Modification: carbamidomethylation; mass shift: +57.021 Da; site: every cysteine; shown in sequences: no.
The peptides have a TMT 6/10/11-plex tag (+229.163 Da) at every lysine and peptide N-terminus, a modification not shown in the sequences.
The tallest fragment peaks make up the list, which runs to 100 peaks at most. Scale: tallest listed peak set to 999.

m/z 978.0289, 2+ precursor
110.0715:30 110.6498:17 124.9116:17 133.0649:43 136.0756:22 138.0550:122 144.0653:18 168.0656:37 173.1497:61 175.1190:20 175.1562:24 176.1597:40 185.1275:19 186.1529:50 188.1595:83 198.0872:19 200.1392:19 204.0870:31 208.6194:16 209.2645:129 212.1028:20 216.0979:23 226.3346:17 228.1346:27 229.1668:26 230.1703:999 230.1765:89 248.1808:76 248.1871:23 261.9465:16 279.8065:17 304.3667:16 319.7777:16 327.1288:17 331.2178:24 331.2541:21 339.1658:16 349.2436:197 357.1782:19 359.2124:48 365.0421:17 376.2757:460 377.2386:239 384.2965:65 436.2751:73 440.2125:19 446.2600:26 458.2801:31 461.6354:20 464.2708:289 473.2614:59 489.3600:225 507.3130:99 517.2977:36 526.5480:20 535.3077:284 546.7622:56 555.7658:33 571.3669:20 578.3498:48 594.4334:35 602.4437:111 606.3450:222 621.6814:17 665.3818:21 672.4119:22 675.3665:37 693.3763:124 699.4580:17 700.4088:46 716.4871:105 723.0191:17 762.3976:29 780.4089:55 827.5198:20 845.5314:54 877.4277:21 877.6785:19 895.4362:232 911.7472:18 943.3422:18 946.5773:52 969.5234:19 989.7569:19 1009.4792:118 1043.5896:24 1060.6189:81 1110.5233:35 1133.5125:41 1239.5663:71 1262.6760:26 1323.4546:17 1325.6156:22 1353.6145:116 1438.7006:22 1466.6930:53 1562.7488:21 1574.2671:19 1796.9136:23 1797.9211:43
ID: FSAASSDNTENLIK [99%]
PTMs: only the fixed ones | Formula: C79[13C]8H141N19[15N]2O29 | Calculated monoisotopic mass: 1954.0413 Da | Precursor error: +1.0 ppm | Explained intensity: 71% | Bond coverage: 13 of 13 | Protein match: Phosphatidylinositol 3-kinase regulatory subunit alpha (PIK3R1, P27986) | Location: 275-288 | Stretches of unproven order: none
Ion assignments:
ion	m/z
int(NT-H2O)	198.0872
int(NL-CO)	200.1392
int(NT)	216.0979
int(NL)	228.1346
cleaved tag	230.1703
int(ENL-H2O)	339.1658
a1	349.2436
int(ENL)	357.1782
y1	376.2757
b1	377.2386
a2	436.2751
b2-H2O	446.2600
b2	464.2708
y2	489.3600
a3	507.3130
b3-H2O	517.2977
b3	535.3077
a4	578.3498
y3	602.4437
b4	606.3450
a5	665.3818
b5	693.3763
y4-NH3	699.4580
y4	716.4871
b6-H2O	762.3976
b6	780.4089
y5-H2O	827.5198
y5	845.5314
b7-H2O	877.4277
b7	895.4362
y6	946.5773
parent-NH3^2	969.5234
b8	1009.4792
y7-NH3	1043.5896
y7	1060.6189
b9	1110.5233
b10	1239.5663
y9	1262.6760
a11	1325.6156
b11	1353.6145
a12	1438.7006
b12	1466.6930
b13-NH3	1562.7488

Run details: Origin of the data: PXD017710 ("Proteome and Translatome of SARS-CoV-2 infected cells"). Sampled organism(s): Homo sapiens. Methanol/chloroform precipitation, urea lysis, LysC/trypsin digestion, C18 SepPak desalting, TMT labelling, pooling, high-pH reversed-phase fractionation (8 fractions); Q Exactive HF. Recorded for this sample: run type: fraction series; material: cells; fraction: 4. The proteins were cleaved with trypsin. Data were collected with HCD fragmentation on Q Exactive HF.